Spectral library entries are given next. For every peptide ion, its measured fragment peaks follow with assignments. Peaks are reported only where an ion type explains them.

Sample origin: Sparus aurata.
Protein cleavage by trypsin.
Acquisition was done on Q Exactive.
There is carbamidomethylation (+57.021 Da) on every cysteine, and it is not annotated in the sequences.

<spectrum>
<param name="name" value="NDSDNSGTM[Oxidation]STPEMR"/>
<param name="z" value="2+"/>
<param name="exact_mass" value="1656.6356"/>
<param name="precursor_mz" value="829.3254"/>
<data>
  <ion mz="175.12" intensity="0.21" annotation="y1+"/>
  <ion mz="202.08" intensity="0.15" annotation="a2+"/>
  <ion mz="212.07" intensity="0.05" annotation="b2-H2O+"/>
  <ion mz="227.10" intensity="0.08" annotation="internal-PE"/>
  <ion mz="230.08" intensity="0.37" annotation="b2+"/>
  <ion mz="300.08" intensity="0.08" annotation="b3-NH3+"/>
  <ion mz="306.16" intensity="0.32" annotation="y2+"/>
  <ion mz="317.11" intensity="0.12" annotation="b3+"/>
  <ion mz="432.13" intensity="0.11" annotation="b4+"/>
  <ion mz="532.25" intensity="1.00" annotation="y4+"/>
  <ion mz="546.18" intensity="0.06" annotation="b5+"/>
  <ion mz="547.73" intensity="0.10" annotation="y10-H2O++"/>
  <ion mz="633.30" intensity="0.19" annotation="y5+"/>
  <ion mz="720.33" intensity="0.34" annotation="y6+"/>
  <ion mz="867.37" intensity="0.14" annotation="y7+"/>
  <ion mz="904.42" intensity="0.10" annotation="y8-CH4SO+"/>
  <ion mz="961.43" intensity="0.20" annotation="y9-CH4SO+"/>
  <ion mz="968.41" intensity="0.17" annotation="y8+"/>
  <ion mz="1025.43" intensity="0.40" annotation="y9+"/>
  <ion mz="1048.46" intensity="0.09" annotation="y10-CH4SO+"/>
  <ion mz="1112.47" intensity="0.18" annotation="y10+"/>
  <ion mz="1162.51" intensity="0.08" annotation="y11-CH4SO+"/>
  <ion mz="1226.51" intensity="0.07" annotation="y11+"/>
</data>
</spectrum>
Certainty: 99%

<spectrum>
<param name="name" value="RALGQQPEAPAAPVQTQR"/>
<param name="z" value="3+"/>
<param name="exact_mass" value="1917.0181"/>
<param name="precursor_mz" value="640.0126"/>
<data>
  <ion mz="141.10" intensity="0.16" annotation="internal-AP-CO"/>
  <ion mz="157.13" intensity="0.11" annotation="internal-AL-CO"/>
  <ion mz="169.10" intensity="0.39" annotation="internal-AP"/>
  <ion mz="175.12" intensity="0.20" annotation="y1+"/>
  <ion mz="185.13" intensity="0.09" annotation="internal-AL"/>
  <ion mz="199.11" intensity="0.18" annotation="internal-PE-CO"/>
  <ion mz="227.10" intensity="0.43" annotation="internal-PE"/>
  <ion mz="240.13" intensity="0.28" annotation="internal-APA"/>
  <ion mz="298.14" intensity="0.21" annotation="internal-PEA"/>
  <ion mz="327.69" intensity="0.08" annotation="b6++"/>
  <ion mz="341.23" intensity="0.09" annotation="b3+"/>
  <ion mz="364.70" intensity="0.20" annotation="y6++"/>
  <ion mz="400.22" intensity="0.11" annotation="y7++"/>
  <ion mz="484.27" intensity="0.22" annotation="y9++"/>
  <ion mz="526.31" intensity="0.23" annotation="b5+"/>
  <ion mz="532.28" intensity="0.17" annotation="y4+"/>
  <ion mz="626.37" intensity="0.18" annotation="a6+"/>
  <ion mz="631.34" intensity="0.15" annotation="y5+"/>
  <ion mz="654.36" intensity="0.83" annotation="b6+"/>
  <ion mz="728.40" intensity="1.00" annotation="y6+"/>
  <ion mz="799.44" intensity="0.26" annotation="y7+"/>
  <ion mz="870.47" intensity="0.19" annotation="y8+"/>
  <ion mz="880.46" intensity="0.37" annotation="b8+"/>
  <ion mz="923.50" intensity="0.22" annotation="a9+"/>
  <ion mz="951.50" intensity="0.47" annotation="b9+"/>
  <ion mz="967.53" intensity="0.92" annotation="y9+"/>
  <ion mz="1038.56" intensity="0.15" annotation="y10+"/>
  <ion mz="1190.62" intensity="0.09" annotation="b12+"/>
</data>
</spectrum>
Certainty: 99%

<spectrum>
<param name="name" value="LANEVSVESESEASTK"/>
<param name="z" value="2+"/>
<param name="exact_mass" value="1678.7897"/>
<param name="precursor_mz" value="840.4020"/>
<data>
  <ion mz="129.10" intensity="0.10" annotation="y1-H2O+"/>
  <ion mz="130.09" intensity="0.04" annotation="y1-NH3+"/>
  <ion mz="147.11" intensity="0.06" annotation="y1+"/>
  <ion mz="157.13" intensity="0.10" annotation="a2+"/>
  <ion mz="185.13" intensity="0.09" annotation="b2+"/>
  <ion mz="186.09" intensity="0.14" annotation="internal-AN"/>
  <ion mz="201.12" intensity="0.05" annotation="internal-EV-CO"/>
  <ion mz="216.10" intensity="0.10" annotation="internal-NE-CO"/>
  <ion mz="226.08" intensity="0.08" annotation="internal-NE-H2O"/>
  <ion mz="229.12" intensity="0.08" annotation="internal-EV"/>
  <ion mz="244.09" intensity="0.28" annotation="internal-NE"/>
  <ion mz="248.16" intensity="0.05" annotation="y2+"/>
  <ion mz="298.14" intensity="0.05" annotation="internal-EVS-H2O"/>
  <ion mz="299.17" intensity="0.17" annotation="b3+"/>
  <ion mz="315.13" intensity="0.11" annotation="internal-ANE"/>
  <ion mz="316.15" intensity="0.05" annotation="internal-EVS"/>
  <ion mz="335.19" intensity="0.10" annotation="y3+"/>
  <ion mz="343.16" intensity="0.16" annotation="internal-NEV"/>
  <ion mz="400.22" intensity="0.11" annotation="a4+"/>
  <ion mz="406.23" intensity="0.10" annotation="y4+"/>
  <ion mz="414.20" intensity="0.04" annotation="internal-ANEV"/>
  <ion mz="428.21" intensity="0.23" annotation="b4+"/>
  <ion mz="499.28" intensity="0.04" annotation="a5+"/>
  <ion mz="527.28" intensity="0.06" annotation="b5+"/>
  <ion mz="596.30" intensity="0.04" annotation="b6-H2O+"/>
  <ion mz="622.30" intensity="0.09" annotation="y6+"/>
  <ion mz="751.34" intensity="0.07" annotation="y7+"/>
  <ion mz="831.88" intensity="0.09" annotation="precursor-NH3++"/>
  <ion mz="838.37" intensity="0.20" annotation="y8+"/>
  <ion mz="967.41" intensity="0.29" annotation="y9+"/>
  <ion mz="1066.49" intensity="0.21" annotation="y10+"/>
  <ion mz="1135.51" intensity="0.09" annotation="y11-H2O+"/>
  <ion mz="1153.51" intensity="1.00" annotation="y11+"/>
  <ion mz="1252.58" intensity="0.30" annotation="y12+"/>
  <ion mz="1381.63" intensity="0.06" annotation="y13+"/>
</data>
</spectrum>
Certainty: 99%